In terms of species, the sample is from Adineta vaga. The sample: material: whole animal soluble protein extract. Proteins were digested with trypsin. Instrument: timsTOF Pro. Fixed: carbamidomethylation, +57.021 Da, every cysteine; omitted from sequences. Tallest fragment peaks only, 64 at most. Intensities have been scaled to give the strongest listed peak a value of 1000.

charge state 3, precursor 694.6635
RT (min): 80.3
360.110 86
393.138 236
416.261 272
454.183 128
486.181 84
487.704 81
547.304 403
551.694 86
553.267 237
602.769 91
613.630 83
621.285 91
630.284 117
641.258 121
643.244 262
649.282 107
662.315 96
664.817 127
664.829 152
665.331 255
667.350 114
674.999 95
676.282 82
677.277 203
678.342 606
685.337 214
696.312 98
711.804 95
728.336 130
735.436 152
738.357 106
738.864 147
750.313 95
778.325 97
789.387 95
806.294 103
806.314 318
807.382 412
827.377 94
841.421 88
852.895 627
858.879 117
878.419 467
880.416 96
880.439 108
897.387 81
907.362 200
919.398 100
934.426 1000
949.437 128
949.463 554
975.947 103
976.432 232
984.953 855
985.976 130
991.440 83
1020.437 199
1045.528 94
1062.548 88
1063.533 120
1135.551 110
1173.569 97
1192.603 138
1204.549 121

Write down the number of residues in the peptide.
The peptide has 17 residues.

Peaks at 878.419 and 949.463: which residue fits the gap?
gap=71.044; residue=alanine (A); residue mass=71.037

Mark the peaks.
416.261: y3 +LQR, 547.304: y4 +M, 678.342: y5 +M, 807.382: y6 +E, 878.419: y7 +A, 949.463: y8 +A, 852.895: y14²⁺, 934.426: y15²⁺ +Y, 984.953: y16²⁺ +T, 621.285: b5, 1204.549: b10, 789.387: y6-H2O, 975.947: y16-H2O²⁺, 976.432: y16-NH3²⁺

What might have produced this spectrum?
ITYQDFHEVAAEMMLQR
ID confidence: 0.99
Alternative assignments: none close

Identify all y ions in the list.
y3, y4, y5, y6, y7, y8, y14, y15 and y16.

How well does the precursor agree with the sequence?
By calculation the m/z is 694.6643, which means an error of -1.1 ppm.

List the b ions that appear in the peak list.
b5 and b10.